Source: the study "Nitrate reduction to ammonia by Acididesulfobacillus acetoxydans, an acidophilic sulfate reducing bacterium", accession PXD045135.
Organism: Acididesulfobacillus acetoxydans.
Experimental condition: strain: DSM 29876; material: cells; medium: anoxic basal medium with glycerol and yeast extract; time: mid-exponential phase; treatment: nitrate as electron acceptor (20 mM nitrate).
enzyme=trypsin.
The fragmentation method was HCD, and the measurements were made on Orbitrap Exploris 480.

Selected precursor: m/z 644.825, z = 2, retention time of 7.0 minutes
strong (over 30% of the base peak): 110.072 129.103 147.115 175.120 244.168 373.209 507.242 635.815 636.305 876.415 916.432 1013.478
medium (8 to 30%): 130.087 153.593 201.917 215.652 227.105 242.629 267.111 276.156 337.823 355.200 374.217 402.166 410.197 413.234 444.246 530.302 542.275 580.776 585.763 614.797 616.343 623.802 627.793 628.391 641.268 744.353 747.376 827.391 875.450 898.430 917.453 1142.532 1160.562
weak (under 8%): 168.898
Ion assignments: [(147.115, "y1"), (276.156, "y2"), (373.209, "y3"), (444.246, "y4"), (747.376, "y7"), (876.415, "y8"), (580.776, "y10++"), (413.234, "b3"), (542.275, "b4"), (744.353, "b6"), (916.432, "b8"), (1013.478, "b9"), (507.242, "b9++"), (1142.532, "b10"), (129.103, "y1-H2O"), (130.087, "y1-NH3"), (355.200, "y3-H2O"), (827.391, "b7-H2O"), (898.430, "b8-H2O"), (635.815, "precursor-H2O++"), (636.305, "precursor-NH3++"), (227.105, "PE internal"), (267.111, "HE internal"), (110.072, "Imm-H")]
Possible peptides: {"KFHEMATAPEK": 0.99}
Modifications: none; Explained intensity: 72%; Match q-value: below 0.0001; Protein match: Nif-specific regulatory protein (DEACI_1610, A0A8S0VYX0); Organism: Acididesulfobacillus acetoxydans; Measured neutral mass: 1287.635 Da; Order not fixed by the main ion series: F2-H3, M5-A6